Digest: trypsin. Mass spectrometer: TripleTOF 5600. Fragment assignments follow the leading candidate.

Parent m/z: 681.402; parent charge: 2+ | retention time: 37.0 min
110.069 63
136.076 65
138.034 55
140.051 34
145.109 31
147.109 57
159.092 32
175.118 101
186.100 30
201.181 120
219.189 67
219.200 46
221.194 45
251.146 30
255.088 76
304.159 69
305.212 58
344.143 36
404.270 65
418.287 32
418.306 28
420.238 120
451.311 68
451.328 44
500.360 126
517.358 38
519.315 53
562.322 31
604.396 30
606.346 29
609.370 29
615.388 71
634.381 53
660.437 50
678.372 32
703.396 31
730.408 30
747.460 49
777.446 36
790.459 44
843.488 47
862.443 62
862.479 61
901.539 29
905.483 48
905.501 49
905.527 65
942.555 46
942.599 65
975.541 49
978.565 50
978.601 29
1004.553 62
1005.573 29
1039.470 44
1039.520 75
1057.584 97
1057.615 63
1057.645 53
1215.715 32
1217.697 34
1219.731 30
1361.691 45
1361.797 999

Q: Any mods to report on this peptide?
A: The answer is yes: an iTRAQ 8-plex tag on the N-terminus.

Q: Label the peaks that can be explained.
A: 175.118 is y1, 305.212 is tag ion, 420.238 is b1, 500.360 is y4, 519.315 is b2, 604.396 is a3, 615.388 is y5, 730.408 is y6, 843.488 is y7, 862.443 is b5, 942.555 is y8, 975.541 is b6, 1361.797 is parent

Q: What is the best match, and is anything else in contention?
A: (itraq8)-DVLDDIIVR, 99%

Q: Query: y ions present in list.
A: y1, y4, y5, y6, y7 and y8.

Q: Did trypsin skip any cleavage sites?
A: None.

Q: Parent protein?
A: NADH:ubiquinone reductase (non-electrogenic) (Ahy_A08g039735, A0A445BX45), residues 447 to 455; number of other genes with the same peptide: 1.

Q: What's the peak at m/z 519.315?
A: m/z 519.315 is b2: the first 2 residues (DV), charge 1+.